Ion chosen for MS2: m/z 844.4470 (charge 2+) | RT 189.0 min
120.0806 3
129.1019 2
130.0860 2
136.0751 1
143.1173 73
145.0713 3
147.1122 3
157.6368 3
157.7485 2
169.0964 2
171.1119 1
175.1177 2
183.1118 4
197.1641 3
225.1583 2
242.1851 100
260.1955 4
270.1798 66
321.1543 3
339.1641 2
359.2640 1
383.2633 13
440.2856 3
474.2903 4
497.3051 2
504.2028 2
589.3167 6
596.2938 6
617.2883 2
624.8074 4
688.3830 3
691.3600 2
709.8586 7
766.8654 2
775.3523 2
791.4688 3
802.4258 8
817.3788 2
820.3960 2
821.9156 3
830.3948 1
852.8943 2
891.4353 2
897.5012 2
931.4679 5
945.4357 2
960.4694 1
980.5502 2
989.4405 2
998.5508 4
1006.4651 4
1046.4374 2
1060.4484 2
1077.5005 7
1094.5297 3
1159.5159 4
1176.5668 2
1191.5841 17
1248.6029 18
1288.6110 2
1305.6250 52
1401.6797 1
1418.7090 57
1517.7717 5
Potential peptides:
  (cam)-IVLGGPYENVDDVLK (80%)
  none of these (20%)
Observed mass: 1686.879 Da
Labelled peaks: 147.1122: y1 +K, 260.1955: y2 +L, 359.2640: y3 +V, 474.2903: y4 +D, 589.3167: y5 +D, 688.3830: y6 +V, 802.4258: y7 +N, 931.4679: y8 +E, 1094.5297: y9 +Y, 1191.5841: y10 +P, 596.2938: y10²⁺, 1248.6029: y11 +G, 624.8074: y11²⁺, 1305.6250: y12 +G, 1418.7090: y13 +L, 709.8586: y13²⁺, 1517.7717: y14 +V, 171.1119: b1 +(cam)-I, 270.1798: b2 +V, 383.2633: b3 +L, 440.2856: b4 +G, 497.3051: b5 +G, 129.1019: y1-H2O, 130.0860: y1-NH3, 1077.5005: y9-NH3, 1401.6797: y13-NH3, 143.1173: a1, 242.1851: a2, 504.2028: PYEN internal, 136.0751: Imm-Y

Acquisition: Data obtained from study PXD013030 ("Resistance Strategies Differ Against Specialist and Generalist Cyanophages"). Conditions of this sample: organism: Synechococcus; treatment: cyanophage infection. The peptides come from proteins digested with trypsin. Tandem mass spectra were obtained on Q Exactive by means of HCD fragmentation.